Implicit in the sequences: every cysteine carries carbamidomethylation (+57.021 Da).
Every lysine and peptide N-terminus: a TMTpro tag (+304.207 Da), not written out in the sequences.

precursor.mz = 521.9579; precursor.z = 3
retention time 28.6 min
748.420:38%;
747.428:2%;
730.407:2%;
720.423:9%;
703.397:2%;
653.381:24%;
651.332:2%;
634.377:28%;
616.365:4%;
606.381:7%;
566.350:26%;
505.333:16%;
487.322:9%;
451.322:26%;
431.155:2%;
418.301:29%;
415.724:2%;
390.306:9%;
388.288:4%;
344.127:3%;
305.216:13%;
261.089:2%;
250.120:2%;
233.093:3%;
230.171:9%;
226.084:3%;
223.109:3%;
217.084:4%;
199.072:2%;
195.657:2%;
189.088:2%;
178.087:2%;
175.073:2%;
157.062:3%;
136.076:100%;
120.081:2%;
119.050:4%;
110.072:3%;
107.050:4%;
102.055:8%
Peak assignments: 136.076 imm Y, 748.420 b4, 418.301 b1, 634.377 b3, 451.322 y1, 566.350 y2, 653.381 y3, 505.333 b2, 305.216 intact tag, 487.322 b2-H2O, 390.306 a1, 720.423 a4, 102.055 imm E, 606.381 a3, 616.365 b3-H2O, 217.084 int SE, 199.072 int SE-H2O, 730.407 b4-H2O, 189.088 int SE-CO
Suggested sequence: ISENYSDK
Posterior probability: 99%
Formula: C56[13C]14H112N12[15N]4O23; Calculated monoisotopic mass: 1562.8437 Da; Mass error: +5.2 ppm; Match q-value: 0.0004; Protein: Electrogenic sodium bicarbonate cotransporter 1 (Slc4a4, O88343); Species: Mus musculus; Precursor neutral mass: 1562.852 Da

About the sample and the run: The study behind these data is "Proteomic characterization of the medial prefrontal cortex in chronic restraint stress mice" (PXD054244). The sample analysed here came from Mus musculus. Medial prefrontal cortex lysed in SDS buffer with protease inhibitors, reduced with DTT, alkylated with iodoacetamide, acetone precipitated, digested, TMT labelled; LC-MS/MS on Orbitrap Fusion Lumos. Conditions of this sample: material: medial prefrontal cortex. The proteins underwent trypsin digestion. Spectra from Orbitrap Fusion Lumos.